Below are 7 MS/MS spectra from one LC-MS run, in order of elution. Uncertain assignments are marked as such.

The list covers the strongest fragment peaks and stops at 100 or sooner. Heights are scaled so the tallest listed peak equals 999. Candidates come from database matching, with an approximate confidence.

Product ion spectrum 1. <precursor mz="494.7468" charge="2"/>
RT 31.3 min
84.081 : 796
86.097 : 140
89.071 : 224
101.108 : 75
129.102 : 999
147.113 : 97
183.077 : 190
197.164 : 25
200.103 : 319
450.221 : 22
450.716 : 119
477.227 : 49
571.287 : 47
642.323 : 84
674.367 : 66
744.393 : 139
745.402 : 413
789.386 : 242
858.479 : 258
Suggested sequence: AQFAHATDK (0.99)
Molecular formula: C43H65N13O14
Calculated monoisotopic mass: 987.4774 Da
Source protein: NADP-dependent malic enzyme (maeB, Q88CU5)
Position in protein: 236-244
Interpreted peaks: 147.113 (y_1) | 571.287 (y_5) | 642.323 (y_6) | 789.386 (y_7) | 200.103 (b_2) | 129.102 (y_1-H2O) | 450.221 (y_8-H2O²⁺) | 450.716 (y_8-NH3²⁺) | 183.077 (b_2-NH3) | 84.081 (imm K-NH3) | 101.108 (imm K)

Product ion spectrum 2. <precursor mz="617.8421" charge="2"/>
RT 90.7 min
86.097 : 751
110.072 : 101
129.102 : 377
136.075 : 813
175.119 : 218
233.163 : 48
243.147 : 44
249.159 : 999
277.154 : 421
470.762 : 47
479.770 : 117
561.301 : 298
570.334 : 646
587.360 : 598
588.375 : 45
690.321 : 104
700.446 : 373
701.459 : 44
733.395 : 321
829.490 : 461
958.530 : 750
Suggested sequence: LYEELGLNKR (0.99)
Molecular formula: C55H91N15O17
Calculated monoisotopic mass: 1233.6717 Da
Source protein: Integration host factor subunit alpha (ihfA, P0A126)
Position in protein: 13-22
Interpreted peaks: 175.119 (y_1) | 587.360 (y_5) | 700.446 (y_6) | 829.490 (y_7) | 958.530 (y_8) | 479.770 (y_8²⁺) | 561.301 (y_9²⁺) | 277.154 (b_2) | 570.334 (y_5-NH3) | 470.762 (y_8-H2O²⁺) | 249.159 (a_2) | 243.147 (internal NK) | 86.097 (imm L/I) | 136.075 (imm Y)

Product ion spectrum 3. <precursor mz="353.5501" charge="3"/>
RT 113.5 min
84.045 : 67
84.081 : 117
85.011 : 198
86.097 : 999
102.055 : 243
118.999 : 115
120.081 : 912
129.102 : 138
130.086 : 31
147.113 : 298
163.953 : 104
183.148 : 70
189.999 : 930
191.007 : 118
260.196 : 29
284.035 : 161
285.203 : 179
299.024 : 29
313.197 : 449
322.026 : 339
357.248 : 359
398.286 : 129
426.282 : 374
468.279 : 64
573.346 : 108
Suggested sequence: RGVLFEPLK (0.99)
Molecular formula: C50H83N13O12
Calculated monoisotopic mass: 1057.6284 Da
Source protein: Ornithine carbamoyltransferase (argF, Q88NX4)
Position in protein: 33-41
Interpreted peaks: 147.113 (y_1) | 260.196 (y_2) | 357.248 (y_3) | 313.197 (b_3) | 426.282 (b_4) | 573.346 (b_5) | 129.102 (y_1-H2O) | 130.086 (y_1-NH3) | 468.279 (y_4-H2O) | 285.203 (a_3) | 398.286 (a_4) | 84.045 (imm E-H2O) | 84.081 (imm K-NH3) | 86.097 (imm L/I) | 102.055 (imm E) | 120.081 (imm F)

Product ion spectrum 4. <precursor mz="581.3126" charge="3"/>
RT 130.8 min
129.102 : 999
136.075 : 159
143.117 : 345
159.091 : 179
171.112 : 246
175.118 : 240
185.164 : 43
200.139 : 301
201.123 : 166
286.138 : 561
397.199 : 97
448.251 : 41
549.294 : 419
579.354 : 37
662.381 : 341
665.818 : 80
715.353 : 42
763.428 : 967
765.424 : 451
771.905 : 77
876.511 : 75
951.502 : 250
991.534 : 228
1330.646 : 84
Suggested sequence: AKIVSYEWGEYIKR (0.85) / AKIVSYEWGEYLKR (0.10)
Leucine and isoleucine cannot be told apart here.
Molecular formula: C82H124N20O22
Calculated monoisotopic mass: 1740.9199 Da
Source protein: Dipeptide ABC transporter-periplasmic binding protein (dppA-III, Q88PG5)
Position in protein: 413-426
Interpreted peaks (first sequence): 175.118 (y_1) | 579.354 (y_4) | 765.424 (y_6) | 951.502 (y_7) | 1330.646 (y_10) | 665.818 (y_10²⁺) | 715.353 (y_11²⁺) | 771.905 (y_12²⁺) | 200.139 (b_2) | 662.381 (b_6) | 136.075 (imm Y) | 159.091 (imm W)
Probably co-isolated: GLDITLTTTAR [z=2] - 171.112 (b_2) | 286.138 (b_3) | 448.251 (y_4) | 549.294 (y_5) | 763.428 (y_7) | 876.511 (y_8) | 991.534 (y_9)

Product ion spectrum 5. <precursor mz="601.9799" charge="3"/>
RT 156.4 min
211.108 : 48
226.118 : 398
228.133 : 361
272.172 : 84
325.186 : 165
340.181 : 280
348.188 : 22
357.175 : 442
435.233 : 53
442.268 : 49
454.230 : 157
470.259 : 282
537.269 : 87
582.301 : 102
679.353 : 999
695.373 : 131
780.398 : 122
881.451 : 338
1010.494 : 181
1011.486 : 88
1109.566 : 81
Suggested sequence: VQEIPQVETTPFYPR (0.99)
Molecular formula: C83H126N20O25
Calculated monoisotopic mass: 1802.9203 Da
Source protein: GDP-mannose 4,6-dehydratase (gmd, Q88LX8)
Position in protein: 145-159
Interpreted peaks: 272.172 (y_2) | 435.233 (y_3) | 582.301 (y_4) | 679.353 (y_5) | 340.181 (y_5²⁺) | 780.398 (y_6) | 881.451 (y_7) | 1010.494 (y_8) | 1109.566 (y_9) | 228.133 (b_2) | 357.175 (b_3) | 470.259 (b_4) | 695.373 (b_6) | 211.108 (b_2-NH3) | 226.118 (internal PQ) | 325.186 (internal PQV) | 454.230 (internal PQVE)

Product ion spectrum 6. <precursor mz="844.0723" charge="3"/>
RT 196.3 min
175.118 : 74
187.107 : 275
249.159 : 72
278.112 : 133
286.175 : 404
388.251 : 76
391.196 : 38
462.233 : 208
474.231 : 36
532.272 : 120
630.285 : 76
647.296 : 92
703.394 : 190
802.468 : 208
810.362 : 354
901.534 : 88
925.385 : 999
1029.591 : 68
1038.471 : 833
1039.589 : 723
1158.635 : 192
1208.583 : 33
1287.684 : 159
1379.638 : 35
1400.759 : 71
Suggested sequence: LYNAIQYGIDGNGLIDYDEVER (0.60) / LYNAVQYGIDANGLIDYDEVER (0.30)
More than one sequence is compatible with the scan.
Interpreted peaks (first sequence): 175.118 (y_1) | 532.272 (y_4) | 647.296 (y_5) | 810.362 (y_6) | 925.385 (y_7) | 1038.471 (y_8) | 391.196 (b_3) | 462.233 (b_4) | 1208.583 (b_11) | 1379.638 (b_13) | 249.159 (a_2) | 278.112 (internal YN)

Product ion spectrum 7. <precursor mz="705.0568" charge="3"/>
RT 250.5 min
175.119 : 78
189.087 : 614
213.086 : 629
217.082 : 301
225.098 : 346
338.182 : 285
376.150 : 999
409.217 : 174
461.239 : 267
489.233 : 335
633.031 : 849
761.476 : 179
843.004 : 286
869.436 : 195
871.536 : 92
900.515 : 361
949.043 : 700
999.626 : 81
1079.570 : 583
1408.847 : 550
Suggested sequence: SEPDYLPALQKELLEVIR (0.90)
Molecular formula: C96H157N23O30
Calculated monoisotopic mass: 2112.1467 Da
Source protein: Cell division topological specificity factor (minE, Q88M43)
Position in protein: 35-52
Interpreted peaks: 175.119 (y_1) | 871.536 (y_7) | 999.626 (y_8) | 1408.847 (y_12) | 761.476 (y_13²⁺) | 843.004 (y_14²⁺) | 900.515 (y_15²⁺) | 949.043 (y_16²⁺) | 633.031 (y_16³⁺) | 217.082 (b_2) | 189.087 (a_2) | 213.086 (internal PD) | 376.150 (internal PDY) | 489.233 (internal PDYL)

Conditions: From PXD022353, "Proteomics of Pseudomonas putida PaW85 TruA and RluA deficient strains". Organism(s): Pseudomonas putida KT2440. Conditions of this sample: strain: PaW85 (KT2440 isogenic); material: whole cells; genotype: wild type; medium: M9 glucose + casamino acids; time: mid-log phase. Peptides were generated by digestion with trypsin. Note that the instrument was LTQ Orbitrap XL.